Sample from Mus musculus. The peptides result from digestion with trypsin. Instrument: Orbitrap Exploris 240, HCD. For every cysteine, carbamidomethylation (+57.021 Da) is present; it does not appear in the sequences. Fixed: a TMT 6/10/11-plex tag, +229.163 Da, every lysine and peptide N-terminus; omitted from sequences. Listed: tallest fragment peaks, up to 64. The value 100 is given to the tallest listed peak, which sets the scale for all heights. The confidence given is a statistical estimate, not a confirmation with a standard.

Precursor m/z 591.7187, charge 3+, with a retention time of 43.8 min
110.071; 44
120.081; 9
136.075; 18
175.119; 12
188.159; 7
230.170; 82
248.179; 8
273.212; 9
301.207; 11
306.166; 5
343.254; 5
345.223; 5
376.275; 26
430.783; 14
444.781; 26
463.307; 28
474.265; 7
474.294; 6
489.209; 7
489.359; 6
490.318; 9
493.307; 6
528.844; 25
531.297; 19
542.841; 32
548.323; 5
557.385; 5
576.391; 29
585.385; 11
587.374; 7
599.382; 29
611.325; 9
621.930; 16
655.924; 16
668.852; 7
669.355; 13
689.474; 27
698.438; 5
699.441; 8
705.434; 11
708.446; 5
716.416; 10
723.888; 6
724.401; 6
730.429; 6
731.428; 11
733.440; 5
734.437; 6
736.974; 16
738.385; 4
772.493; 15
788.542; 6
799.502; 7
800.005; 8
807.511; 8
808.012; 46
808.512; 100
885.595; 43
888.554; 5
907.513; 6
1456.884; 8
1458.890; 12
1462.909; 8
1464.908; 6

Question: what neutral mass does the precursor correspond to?
It is 1772.134 Da, since (m/z − 1.00728) × 3 gives that value.

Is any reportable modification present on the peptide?
No, there is none to report.

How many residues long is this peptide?
Residue count: 10.

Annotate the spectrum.
y1 376.275, y2 463.307, y3 576.391, y4 689.474, y5 788.542, y6 885.595, y7(2+) 621.930, y9(2+) 736.974, b1 301.207, b3 531.297, b4 888.554, b4(2+) 444.781, b5(2+) 493.307, b6(2+) 542.841, b7(2+) 599.382, b8(2+) 655.924, b9(2+) 699.441, a1 273.212, tag ion 230.170

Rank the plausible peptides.
ATEKPVLLSK
Conf.: 99%

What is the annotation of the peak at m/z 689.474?
Ion: y4. m/z: 689.474. Corresponds to the last 4 residues (LLSK), charge 1+.

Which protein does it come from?
Hypoxia up-regulated protein 1 (Hyou1, Q9JKR6), residues 880 to 889.

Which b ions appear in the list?
b1, b3, b4, b5, b6, b7, b8 and b9.

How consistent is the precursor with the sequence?
The calculated value is m/z 591.7199, and the resulting error is -2.1 ppm.